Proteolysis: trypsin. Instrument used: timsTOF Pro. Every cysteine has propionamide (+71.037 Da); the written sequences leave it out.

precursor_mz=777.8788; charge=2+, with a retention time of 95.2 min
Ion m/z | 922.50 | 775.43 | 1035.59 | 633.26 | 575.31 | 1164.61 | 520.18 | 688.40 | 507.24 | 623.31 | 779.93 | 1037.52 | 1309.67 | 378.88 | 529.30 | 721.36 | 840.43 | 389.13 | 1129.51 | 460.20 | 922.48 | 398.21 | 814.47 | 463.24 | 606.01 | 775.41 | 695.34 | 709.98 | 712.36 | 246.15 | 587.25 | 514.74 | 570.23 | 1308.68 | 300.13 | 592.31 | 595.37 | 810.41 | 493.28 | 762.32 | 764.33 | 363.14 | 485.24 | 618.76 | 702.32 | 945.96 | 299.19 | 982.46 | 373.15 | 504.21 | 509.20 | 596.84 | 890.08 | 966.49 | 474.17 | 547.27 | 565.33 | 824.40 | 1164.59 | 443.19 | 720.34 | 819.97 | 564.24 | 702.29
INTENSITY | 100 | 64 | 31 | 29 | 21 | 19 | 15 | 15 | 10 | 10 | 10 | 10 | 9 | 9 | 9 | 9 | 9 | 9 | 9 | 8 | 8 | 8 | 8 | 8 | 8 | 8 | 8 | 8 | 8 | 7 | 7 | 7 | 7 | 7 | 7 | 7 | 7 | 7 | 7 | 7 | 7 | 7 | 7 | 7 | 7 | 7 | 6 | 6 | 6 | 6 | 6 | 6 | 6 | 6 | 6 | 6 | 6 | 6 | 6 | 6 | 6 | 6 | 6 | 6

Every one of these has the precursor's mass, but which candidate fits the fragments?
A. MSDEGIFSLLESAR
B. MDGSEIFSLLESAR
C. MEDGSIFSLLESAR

B, MDGSEIFSLLESAR.

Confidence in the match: 99%
Ion assignments: y8 at 922.50, y7 at 775.43, y9 at 1035.59, b6 at 633.26, y5 at 575.31, y10 at 1164.61, b5 at 520.18, y6 at 688.40, y12+i at 1309.67, DGSE internal at 389.13, y13^2 at 712.36, y2 at 246.15, y12 at 1308.68